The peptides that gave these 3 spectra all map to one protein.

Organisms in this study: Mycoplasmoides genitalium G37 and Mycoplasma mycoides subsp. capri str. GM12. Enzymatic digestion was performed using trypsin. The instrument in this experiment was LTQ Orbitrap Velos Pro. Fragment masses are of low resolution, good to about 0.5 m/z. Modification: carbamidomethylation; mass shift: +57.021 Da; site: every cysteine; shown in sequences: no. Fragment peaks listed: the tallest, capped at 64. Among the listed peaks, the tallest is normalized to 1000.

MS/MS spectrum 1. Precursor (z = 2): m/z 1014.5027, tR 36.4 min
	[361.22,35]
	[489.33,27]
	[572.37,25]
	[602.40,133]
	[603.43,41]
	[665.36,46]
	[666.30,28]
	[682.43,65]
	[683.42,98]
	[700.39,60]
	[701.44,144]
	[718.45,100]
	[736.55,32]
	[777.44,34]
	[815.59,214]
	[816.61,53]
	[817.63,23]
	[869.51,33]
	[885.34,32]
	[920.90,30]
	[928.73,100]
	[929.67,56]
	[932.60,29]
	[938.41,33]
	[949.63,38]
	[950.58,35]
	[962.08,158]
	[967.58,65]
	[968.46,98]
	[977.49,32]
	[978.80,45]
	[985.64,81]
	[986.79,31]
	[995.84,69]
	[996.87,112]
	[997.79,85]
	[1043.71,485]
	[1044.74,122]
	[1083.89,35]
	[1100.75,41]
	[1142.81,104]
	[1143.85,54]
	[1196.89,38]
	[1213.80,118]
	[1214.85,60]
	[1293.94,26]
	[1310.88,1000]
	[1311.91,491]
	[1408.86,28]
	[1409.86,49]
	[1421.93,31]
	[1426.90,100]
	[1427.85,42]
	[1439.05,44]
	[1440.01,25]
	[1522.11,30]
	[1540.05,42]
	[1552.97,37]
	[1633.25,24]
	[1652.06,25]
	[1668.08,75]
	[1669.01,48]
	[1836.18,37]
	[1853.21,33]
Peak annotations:
ion	m/z
y4	489.33
y5	602.40
y8	928.73
y9	1043.71
y10	1142.81
y11	1213.80
y12	1310.88
y13	1439.05
y14	1552.97
y16^2	885.34
b7	718.45
b10	985.64
b11	1100.75
b14	1426.90
b15	1540.05
y12-NH3	1293.94
y13-NH3	1421.93
y18-H2O^2	962.08
b6-H2O	572.37
b7-H2O	700.39
b7-NH3	701.44
b9-NH3	869.51
b10-H2O	967.58
b10-NH3	968.46
b14-H2O	1408.86
b14-NH3	1409.86
b18-H2O	1836.18
y7 or b8	815.59
y5+i	603.43
y8+i	929.67
b10+i	986.79
y9+i	1044.74
y10+i	1143.85
y11+i	1214.85
y12+i	1311.91
b14+i	1427.85
y13+i	1440.01
Suggested sequence: STATDNQPAVDINVLQGER
P(correct): 0.99

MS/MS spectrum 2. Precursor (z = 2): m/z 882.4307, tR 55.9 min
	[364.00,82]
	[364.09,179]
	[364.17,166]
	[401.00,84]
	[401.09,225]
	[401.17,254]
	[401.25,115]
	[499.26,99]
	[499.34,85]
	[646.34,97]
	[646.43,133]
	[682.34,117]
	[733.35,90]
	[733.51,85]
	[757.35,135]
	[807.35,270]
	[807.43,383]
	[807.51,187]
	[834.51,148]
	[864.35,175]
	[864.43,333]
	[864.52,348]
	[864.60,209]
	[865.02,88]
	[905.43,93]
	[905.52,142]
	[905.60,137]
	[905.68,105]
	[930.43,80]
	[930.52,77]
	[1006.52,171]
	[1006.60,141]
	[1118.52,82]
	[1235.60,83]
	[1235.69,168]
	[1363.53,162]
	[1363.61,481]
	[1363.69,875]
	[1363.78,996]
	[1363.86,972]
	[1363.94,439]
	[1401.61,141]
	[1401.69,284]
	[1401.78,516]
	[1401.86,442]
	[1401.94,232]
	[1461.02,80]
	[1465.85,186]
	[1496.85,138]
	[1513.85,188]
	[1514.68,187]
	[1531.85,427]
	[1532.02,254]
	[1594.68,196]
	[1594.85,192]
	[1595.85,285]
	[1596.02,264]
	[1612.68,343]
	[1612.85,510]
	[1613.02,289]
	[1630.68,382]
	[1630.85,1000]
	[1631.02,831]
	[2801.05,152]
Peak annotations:
ion	m/z
y4	401.17
y9	930.43
y11	1118.52
b4	499.26
b5	646.43
b6	733.35
b7	834.51
b8	905.52
b9	1006.52
b11	1235.69
b12	1363.78
b12^2	682.34
b13	1461.02
b14	1531.85
b15	1630.85
b14-H2O	1513.85
b15-H2O	1612.85
b14-H2O+i	1514.68
Suggested sequence: RTQIFSTATDNQPAVD
P(correct): 0.99

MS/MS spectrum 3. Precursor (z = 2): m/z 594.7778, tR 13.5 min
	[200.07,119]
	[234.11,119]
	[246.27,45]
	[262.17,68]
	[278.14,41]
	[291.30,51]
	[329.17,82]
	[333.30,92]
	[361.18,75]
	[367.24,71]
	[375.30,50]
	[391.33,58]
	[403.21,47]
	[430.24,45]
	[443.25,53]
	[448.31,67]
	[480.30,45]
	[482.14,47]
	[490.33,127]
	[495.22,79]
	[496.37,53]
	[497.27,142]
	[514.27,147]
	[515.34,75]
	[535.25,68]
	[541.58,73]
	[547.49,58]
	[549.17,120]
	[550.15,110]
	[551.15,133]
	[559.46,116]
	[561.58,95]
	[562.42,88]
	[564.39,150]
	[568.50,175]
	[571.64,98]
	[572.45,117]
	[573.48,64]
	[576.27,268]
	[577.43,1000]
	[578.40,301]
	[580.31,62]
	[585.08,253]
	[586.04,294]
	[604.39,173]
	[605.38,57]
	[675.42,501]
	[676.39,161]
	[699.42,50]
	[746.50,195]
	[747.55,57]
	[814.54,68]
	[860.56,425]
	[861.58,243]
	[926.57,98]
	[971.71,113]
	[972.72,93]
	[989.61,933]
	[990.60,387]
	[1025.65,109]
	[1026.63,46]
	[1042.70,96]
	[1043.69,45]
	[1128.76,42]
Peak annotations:
ion	m/z
y2	246.27
y3	375.30
y4	490.33
y5	604.39
y6	675.42
y7	746.50
y8	860.56
y9	989.61
y9^2	495.22
y10^2	559.46
b2	200.07
b3	329.17
b4	443.25
b5	514.27
b7	699.42
b8	814.54
b5-NH3	497.27
p-H2O^2	586.04
y5+i	605.38
y6+i	676.39
y7+i	747.55
y8+i	861.58
y9+i	990.60
Suggested sequence: AQENAANDEVK
P(correct): 0.99

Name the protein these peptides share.
Chaperone protein DnaK (dnaK, Q6MT06, Mycoplasma mycoides).

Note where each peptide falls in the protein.
RTQIFSTATDNQPAVD (394-409), STATDNQPAVDINVLQGER (399-417), AQENAANDEVK (491-501).

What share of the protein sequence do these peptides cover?
35 of 591 residues, which is 6%.